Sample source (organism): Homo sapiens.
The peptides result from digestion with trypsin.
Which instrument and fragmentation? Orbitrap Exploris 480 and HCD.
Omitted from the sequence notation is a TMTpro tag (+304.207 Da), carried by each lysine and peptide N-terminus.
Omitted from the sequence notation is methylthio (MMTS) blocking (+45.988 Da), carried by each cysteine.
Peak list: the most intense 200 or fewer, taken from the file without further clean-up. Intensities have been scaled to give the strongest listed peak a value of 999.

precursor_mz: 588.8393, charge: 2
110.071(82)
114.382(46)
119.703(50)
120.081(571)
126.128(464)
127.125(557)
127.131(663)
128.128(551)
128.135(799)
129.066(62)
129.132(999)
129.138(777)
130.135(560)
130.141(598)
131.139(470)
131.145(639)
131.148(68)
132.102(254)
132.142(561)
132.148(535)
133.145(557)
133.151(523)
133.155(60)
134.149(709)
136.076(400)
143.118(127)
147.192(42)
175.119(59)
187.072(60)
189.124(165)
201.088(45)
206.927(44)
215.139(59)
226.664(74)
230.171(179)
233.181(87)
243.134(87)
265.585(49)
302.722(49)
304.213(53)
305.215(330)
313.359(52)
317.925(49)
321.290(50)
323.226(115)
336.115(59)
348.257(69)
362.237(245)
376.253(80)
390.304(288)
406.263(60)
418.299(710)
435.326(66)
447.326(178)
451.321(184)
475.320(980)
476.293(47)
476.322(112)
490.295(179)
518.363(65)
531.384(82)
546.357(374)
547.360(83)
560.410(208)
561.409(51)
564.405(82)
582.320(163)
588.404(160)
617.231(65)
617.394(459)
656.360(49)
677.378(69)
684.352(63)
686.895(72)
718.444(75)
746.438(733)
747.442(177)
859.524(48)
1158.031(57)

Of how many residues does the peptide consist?
8 residues.

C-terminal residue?
L/I, that is, leucine or isoleucine.

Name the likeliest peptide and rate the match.
LQAEIEGL (confidence 98%)

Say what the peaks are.
189.124 = y2, 418.299 = b1, 546.357 = b2, 617.394 = b3, 746.438 = b4, 859.524 = b5, 390.304 = a1, 518.363 = a2, 718.444 = a4, 305.215 = cleaved tag, 126.128 = tag reporter, 127.125 = tag reporter, 127.131 = tag reporter, 128.128 = tag reporter, 128.135 = tag reporter, 129.132 = tag reporter, 129.138 = tag reporter, 130.135 = tag reporter, 130.141 = tag reporter, 131.139 = tag reporter, 131.145 = tag reporter, 131.148 = tag reporter, 132.142 = tag reporter, 132.148 = tag reporter, 133.145 = tag reporter, 133.151 = tag reporter, 133.155 = tag reporter, 134.149 = tag reporter, 547.360 = b2 M+1, 747.442 = b4 M+1

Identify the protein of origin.
Keratin, type II cytoskeletal 8 (KRT8, P05787), residues 317 to 324; the same sequence is also encoded elsewhere (other genes: 1).